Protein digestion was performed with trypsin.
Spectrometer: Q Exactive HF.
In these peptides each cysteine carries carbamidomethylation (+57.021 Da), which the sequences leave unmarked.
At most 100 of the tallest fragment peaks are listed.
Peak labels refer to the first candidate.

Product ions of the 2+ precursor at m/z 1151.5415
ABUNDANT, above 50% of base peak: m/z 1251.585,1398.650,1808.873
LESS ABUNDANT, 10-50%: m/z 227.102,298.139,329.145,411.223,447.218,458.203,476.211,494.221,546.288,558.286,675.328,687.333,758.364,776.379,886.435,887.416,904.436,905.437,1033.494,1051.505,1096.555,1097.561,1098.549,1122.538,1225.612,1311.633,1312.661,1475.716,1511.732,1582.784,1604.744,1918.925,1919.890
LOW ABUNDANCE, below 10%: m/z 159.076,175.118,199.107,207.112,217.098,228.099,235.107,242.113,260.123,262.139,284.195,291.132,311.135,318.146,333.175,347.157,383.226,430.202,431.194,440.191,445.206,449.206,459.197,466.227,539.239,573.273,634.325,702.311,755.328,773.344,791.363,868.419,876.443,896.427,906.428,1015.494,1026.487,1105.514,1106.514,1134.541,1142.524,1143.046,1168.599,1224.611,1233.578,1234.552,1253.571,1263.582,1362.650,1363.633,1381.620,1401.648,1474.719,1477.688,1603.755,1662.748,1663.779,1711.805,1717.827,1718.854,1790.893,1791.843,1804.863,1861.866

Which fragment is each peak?
  159.076 int(TG)
  199.107 int(TP)
  207.112 a2
  217.098 b2-H2O
  227.102 int(PE)
  235.107 b2
  242.113 int(TGT-H2O)
  260.123 int(TGT)
  262.139 y2
  298.139 int(PEA)
  318.146 b3-H2O
  333.175 y3
  347.157 int(STGT)
  411.223 int(PEAL)
  447.218 y4
  466.227 a5
  476.211 b5-H2O
  494.221 b5
  546.288 y5
  558.286 int(PEALF)
  675.328 y6
  687.333 int(PEALFE)
  702.311 b7-H2O
  758.364 y7-H2O
  773.344 b8-H2O
  776.379 y7
  791.363 b8
  876.443 a9
  886.435 b9-H2O
  887.416 y8-NH3
  896.427 y16-NH3^2
  904.436 b9
  1033.494 b10-H2O
  1051.505 b10
  1105.514 y10-NH3
  1106.514 y10-NH3 iso1
  1122.538 y10
  1233.578 b12-H2O
  1234.552 y11-NH3
  1251.585 b12
  1381.620 y12-NH3
  1398.650 b13
  1511.732 y13
  1582.784 y14
  1711.805 y15
  1791.843 y16-NH3
  1808.873 y16

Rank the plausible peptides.
FSTGTPEALFEAFQTEVNADK, high, 90%

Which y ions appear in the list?
y2, y3, y4, y5, y6, y7, y10, y13, y14, y15 and y16.